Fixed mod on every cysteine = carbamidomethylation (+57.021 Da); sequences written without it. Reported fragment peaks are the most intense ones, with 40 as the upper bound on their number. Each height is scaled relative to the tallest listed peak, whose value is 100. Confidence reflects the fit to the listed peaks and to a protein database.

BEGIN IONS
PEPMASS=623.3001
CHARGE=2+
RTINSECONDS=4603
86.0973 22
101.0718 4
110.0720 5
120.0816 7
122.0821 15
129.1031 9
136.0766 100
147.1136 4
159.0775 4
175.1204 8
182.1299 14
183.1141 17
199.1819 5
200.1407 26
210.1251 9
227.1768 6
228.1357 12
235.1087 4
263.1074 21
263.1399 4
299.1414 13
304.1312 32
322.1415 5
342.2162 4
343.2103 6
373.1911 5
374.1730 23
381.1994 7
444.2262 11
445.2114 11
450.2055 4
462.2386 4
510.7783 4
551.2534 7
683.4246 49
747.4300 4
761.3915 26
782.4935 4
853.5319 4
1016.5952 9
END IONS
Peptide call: GTYYPLTGMDK
Probability: 0.99
Theoretical neutral mass: 1244.5747 Da
Precursor mass error: +8.8 ppm
Precursor neutral mass: 1244.586 Da
Stretches of unproven order: G1-T2, P5-L6, G8-D10
Fragment assignments:
mz,ion
86.0973,imm L/I
129.1031,y1-H2O
136.0766,imm Y
147.1136,y1
159.0775,b2
304.1312,b3-H2O
322.1415,b3
381.1994,y7++
450.2055,y4
551.2534,y5
761.3915,y7

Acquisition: The study covers Ixodes scapularis and Oryctolagus cuniculus. The sample: extract: urea protein extract, trypsin digest. Protease for the digest: trypsin. Data acquired on Q Exactive HF.